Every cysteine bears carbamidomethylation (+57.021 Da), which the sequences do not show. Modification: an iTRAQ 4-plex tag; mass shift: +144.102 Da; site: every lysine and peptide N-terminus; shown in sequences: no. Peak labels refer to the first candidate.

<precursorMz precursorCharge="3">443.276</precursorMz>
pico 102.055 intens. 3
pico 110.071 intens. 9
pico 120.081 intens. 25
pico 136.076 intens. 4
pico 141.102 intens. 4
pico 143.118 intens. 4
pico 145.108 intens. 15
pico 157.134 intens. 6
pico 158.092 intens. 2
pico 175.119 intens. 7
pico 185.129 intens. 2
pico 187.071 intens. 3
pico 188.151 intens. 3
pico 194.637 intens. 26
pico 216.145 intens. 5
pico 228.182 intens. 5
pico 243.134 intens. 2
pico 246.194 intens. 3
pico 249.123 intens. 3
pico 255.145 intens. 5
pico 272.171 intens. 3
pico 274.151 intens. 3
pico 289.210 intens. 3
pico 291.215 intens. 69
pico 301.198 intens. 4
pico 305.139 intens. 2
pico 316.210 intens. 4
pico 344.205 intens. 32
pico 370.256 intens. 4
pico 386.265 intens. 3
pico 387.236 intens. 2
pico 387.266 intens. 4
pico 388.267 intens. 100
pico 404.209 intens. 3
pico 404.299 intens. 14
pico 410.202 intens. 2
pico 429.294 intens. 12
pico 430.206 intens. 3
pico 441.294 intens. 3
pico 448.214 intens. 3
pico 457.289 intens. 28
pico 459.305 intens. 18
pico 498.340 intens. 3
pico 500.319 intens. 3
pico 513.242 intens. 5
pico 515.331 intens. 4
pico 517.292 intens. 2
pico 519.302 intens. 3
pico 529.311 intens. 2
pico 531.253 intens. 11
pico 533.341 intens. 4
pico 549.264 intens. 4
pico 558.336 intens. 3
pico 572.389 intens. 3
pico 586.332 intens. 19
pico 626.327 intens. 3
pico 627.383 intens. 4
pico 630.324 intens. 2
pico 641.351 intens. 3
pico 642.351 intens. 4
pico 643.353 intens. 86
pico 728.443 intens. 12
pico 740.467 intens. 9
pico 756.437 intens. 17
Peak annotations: {"E immonium": 102.055, "intact tag": 145.108, "internal-IA-CO": 157.134, "internal-IA": 185.129, "internal-EG": 187.071, "a(1)": 188.151, "y(2)^2": 194.637, "b(1)": 216.145, "internal-LE": 243.134, "y(1)": 291.215, "a(2)": 316.210, "b(2)": 344.205, "y(2)-H2O": 370.256, "y(2)": 388.267, "a(3)": 429.294, "y(3)-H2O": 441.294, "b(3)": 457.289, "y(3)": 459.305, "a(4)": 558.336, "y(4)": 572.389, "b(4)": 586.332, "b(5)-NH3": 626.327, "b(5)": 643.353, "a(6)": 728.443, "b(6)": 756.437}
Peptide: AQLEGIIAPK
Reliability: confident
Formula: C55[13C]6H106N14[15N]2O16
Calculated mass: 1326.8115 Da
Intensity explained: 72%
Cleavages seen: 9 of 9
Species: Mus musculus
Measured neutral mass: 1326.806 Da
Order not shown by the fragments: none

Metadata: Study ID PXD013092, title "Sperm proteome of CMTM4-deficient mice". The biological material was derived from Mus musculus. Conditions of this sample: material: sperm; itraq mix: Cmtm4 knockout and wild type. Protein cleavage by trypsin. Data were collected on Q Exactive.